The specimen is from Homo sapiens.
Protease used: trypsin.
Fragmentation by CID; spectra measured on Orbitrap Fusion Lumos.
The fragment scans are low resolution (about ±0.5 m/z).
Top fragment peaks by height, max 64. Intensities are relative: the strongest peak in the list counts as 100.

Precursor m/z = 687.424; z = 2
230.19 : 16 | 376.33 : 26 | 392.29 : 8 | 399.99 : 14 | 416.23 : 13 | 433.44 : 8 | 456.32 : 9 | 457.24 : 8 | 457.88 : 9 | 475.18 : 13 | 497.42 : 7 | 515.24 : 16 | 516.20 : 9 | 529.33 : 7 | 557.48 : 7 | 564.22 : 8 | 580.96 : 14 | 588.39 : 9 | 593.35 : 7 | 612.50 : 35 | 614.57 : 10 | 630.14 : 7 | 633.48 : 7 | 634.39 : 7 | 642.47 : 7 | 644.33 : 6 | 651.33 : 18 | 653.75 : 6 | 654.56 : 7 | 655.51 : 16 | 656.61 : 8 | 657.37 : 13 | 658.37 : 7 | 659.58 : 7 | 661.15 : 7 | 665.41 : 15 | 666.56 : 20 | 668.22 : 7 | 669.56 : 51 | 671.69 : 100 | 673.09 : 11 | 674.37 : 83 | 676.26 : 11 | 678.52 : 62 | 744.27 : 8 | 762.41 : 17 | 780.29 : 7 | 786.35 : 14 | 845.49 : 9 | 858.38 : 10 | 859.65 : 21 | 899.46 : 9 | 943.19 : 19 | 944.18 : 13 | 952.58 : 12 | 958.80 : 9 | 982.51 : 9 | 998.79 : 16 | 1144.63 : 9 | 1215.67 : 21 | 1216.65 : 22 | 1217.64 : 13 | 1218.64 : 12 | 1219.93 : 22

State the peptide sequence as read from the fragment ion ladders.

In neutral form, the 2+ precursor at m/z 687.424 has a mass of 1372.833 Da.

Stepping through the y ions from the C-terminus, beginning from water plus a proton (19.018):
y1 376.33: +357.31 = K(+229.16)
y2 475.18: +98.85 = V
y3 588.39: +113.21 = L/I
y5 845.49: +257.10 = a gap that may be A + W, or C(+57.02) + P, or E + Q, or R + T (this step gives no order)
y6 958.80: +113.31 = L/I
How far from the last y ion to MH+? 415.04 = a gap that may be W, or A + D, or E + G, or S + V, after taking off the terminal +229.16 (this step gives no order)

b series | from N-terminus | start H+ (1.007):
b 416.23: +415.22 = a gap that may be W, or A + D, or E + G, or S + V, after taking off the terminal +229.16 (this step gives no order)
b 529.33: +113.10 = L/I
b 657.37: +128.04 = Q
b 786.35: +128.98 = E
b 899.46: +113.11 = L/I
Remaining mass between the last b ion and MH+ - H2O: 456.37 = a gap that may be K(+229.16) + V (this step gives no order)

Sequence with mass gaps: (415.22 Da)LQELVK(tmt). Read L as L or I.

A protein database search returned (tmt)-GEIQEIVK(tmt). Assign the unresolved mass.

415.22 = (tmt)-GE (calculated 415.227)
The peptide's calculated mass is 1372.833 Da.

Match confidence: 99%
Ions assigned:
678.52 → prec-H2O²⁺
376.33 → y1
786.35 → b5
416.23 → b2
657.37 → b4
475.18 → y2
958.80 → y6
845.49 → y5
588.39 → y3
899.46 → b6
529.33 → b3
658.37 → b4+i